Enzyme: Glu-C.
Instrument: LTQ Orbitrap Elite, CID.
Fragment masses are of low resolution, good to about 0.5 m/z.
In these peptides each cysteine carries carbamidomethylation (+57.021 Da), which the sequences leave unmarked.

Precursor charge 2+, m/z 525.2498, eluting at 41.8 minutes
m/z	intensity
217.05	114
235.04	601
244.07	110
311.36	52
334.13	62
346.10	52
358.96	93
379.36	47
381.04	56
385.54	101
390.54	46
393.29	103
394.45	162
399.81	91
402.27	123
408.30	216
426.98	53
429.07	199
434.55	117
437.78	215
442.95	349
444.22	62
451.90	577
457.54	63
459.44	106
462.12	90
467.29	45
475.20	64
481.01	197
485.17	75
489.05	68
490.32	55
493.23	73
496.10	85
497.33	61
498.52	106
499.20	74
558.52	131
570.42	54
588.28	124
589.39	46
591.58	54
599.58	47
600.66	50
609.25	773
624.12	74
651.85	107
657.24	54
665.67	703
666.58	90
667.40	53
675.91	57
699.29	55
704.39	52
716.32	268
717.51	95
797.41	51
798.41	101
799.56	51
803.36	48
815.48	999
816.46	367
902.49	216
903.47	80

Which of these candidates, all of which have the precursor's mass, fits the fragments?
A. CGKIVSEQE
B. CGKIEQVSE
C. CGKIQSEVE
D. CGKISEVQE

Best fit: B
Match counts for b and y ions: 7 for A, 14 for B, 8 for C and 6 for D.

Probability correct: 99%
Matched peaks:
* 217.05 = y2-H2O
* 235.04 = y2
* 334.13 = y3
* 346.10 = b3
* 444.22 = y4-H2O
* 451.90 = b8++
* 462.12 = y4
* 570.42 = b5-H2O
* 588.28 = b5
* 589.39 = b5 isotope
* 699.29 = b6-NH3
* 704.39 = y6
* 716.32 = b6
* 717.51 = b6 isotope
* 797.41 = b7-H2O
* 798.41 = b7-NH3
* 799.56 = b7-NH3 isotope
* 815.48 = b7
* 816.46 = b7 isotope
* 902.49 = b8
* 903.47 = b8 isotope